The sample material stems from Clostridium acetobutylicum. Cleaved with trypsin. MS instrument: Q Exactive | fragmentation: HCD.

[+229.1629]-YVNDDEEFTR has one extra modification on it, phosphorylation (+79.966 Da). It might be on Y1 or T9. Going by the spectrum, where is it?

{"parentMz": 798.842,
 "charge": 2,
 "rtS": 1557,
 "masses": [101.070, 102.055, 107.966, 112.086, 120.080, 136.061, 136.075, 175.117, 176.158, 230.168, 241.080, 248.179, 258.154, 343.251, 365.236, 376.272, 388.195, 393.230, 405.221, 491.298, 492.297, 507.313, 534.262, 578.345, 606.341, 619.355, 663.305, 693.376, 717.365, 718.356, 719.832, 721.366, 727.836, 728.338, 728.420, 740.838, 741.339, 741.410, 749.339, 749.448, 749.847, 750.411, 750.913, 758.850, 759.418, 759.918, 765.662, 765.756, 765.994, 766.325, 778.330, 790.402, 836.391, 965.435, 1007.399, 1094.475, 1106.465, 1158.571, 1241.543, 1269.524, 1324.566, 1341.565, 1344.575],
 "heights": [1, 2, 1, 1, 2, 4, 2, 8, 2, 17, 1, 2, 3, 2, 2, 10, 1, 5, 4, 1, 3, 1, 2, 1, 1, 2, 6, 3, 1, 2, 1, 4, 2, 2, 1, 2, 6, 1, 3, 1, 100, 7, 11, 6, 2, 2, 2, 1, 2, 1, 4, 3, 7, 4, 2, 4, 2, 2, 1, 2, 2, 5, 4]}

Localization to T9 is in line with b1 at 393.230, b4 at 721.366 and b5 at 836.391; localization to Y1 is not. Assigned site T9: [+229.1629]-YVNDDEEFT[+79.9663]R.

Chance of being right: 99%
Marked peaks: Imm-E 102.055, Imm-R-NH3 112.086, Imm-F 120.080, Imm-Y 136.075, y1 175.117, tag ion 230.168, y2-H3PO4 258.154, a1 365.236, b1 393.230, y3-H3PO4 405.221, b2 492.297, y4-H3PO4 534.262, a3 578.345, b3 606.341, y5-H3PO4 663.305, a4 693.376, b4 721.366, precursor-H3PO4++ 749.847, y6-H3PO4 778.330, b5 836.391, b6 965.435, y8-H3PO4 1007.399, b7 1094.475, y9-H3PO4 1106.465, b8 1241.543